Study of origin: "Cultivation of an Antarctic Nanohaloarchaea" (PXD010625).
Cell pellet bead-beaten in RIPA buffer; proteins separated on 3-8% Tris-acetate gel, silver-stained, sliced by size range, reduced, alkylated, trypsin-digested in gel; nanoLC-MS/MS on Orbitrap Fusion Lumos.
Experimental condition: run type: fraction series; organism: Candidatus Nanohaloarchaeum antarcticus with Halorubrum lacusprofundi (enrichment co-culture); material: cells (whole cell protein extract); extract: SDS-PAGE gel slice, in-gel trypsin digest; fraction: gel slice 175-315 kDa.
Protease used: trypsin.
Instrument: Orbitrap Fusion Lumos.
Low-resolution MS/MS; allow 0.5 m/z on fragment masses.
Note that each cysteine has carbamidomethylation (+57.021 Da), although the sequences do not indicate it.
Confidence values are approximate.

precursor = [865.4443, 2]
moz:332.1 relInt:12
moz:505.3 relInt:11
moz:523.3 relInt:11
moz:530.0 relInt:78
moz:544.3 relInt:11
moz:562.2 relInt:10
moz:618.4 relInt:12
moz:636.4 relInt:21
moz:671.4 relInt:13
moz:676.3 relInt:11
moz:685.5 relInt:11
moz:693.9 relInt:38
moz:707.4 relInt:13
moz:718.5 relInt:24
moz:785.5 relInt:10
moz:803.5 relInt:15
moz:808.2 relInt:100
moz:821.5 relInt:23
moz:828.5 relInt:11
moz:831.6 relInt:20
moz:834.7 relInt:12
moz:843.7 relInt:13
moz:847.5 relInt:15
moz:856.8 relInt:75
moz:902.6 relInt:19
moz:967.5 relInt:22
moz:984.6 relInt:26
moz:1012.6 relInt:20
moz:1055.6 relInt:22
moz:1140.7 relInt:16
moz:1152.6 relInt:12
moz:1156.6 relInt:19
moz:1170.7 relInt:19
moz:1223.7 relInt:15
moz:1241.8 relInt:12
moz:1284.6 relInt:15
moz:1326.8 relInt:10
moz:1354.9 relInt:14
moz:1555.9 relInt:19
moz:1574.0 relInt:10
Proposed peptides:
* DVENVDRAIGATLSNR (almost certain)
Modifications: none; Chemical formula: C70H120N24O27; Monoisotopic mass: 1728.8755 Da; Precursor error: -0.8 ppm; Cleavages seen: 10 of 15; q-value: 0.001; Precursor neutral mass: 1728.874 Da
Ion assignments:
- y15^2, 808.2
- y10^2, 530.0
- p-18^2, 856.8
- y13^2, 693.9
- a9, 984.6
- y7, 718.5
- y8, 831.6
- b9, 1012.6
- y9, 902.6
- b15, 1555.9
- b11, 1140.7
- b12-18, 1223.7
- b13, 1354.9
- b12, 1241.8
- b7, 828.5
- a13, 1326.8